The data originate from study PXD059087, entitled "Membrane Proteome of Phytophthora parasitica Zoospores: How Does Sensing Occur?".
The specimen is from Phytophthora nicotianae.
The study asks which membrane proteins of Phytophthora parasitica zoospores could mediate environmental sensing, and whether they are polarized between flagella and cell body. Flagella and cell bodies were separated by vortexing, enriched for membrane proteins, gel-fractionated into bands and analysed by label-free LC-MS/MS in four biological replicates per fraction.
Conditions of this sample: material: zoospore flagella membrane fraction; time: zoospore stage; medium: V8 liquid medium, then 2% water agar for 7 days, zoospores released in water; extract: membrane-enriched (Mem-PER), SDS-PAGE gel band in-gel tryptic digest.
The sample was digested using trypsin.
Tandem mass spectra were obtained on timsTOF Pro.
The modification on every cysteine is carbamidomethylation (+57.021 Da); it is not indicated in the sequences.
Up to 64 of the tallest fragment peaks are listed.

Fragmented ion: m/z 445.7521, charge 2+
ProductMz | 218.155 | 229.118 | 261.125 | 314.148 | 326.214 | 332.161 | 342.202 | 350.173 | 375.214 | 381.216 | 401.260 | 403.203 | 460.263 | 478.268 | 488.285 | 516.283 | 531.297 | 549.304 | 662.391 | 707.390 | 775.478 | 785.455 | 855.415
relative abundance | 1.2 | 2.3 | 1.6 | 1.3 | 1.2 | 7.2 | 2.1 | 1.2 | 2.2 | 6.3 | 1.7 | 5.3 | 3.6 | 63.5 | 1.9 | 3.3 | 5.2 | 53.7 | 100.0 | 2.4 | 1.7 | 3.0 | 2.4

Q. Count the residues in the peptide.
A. Residues: 8.

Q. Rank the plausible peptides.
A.
#1 DLLAPYAK (0.99)

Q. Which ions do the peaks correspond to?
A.
229.118	b2
261.125	internal-PY
332.161	internal-APY
342.202	b3
381.216	y3
478.268	y4
549.304	y5
662.391	y6
775.478	y7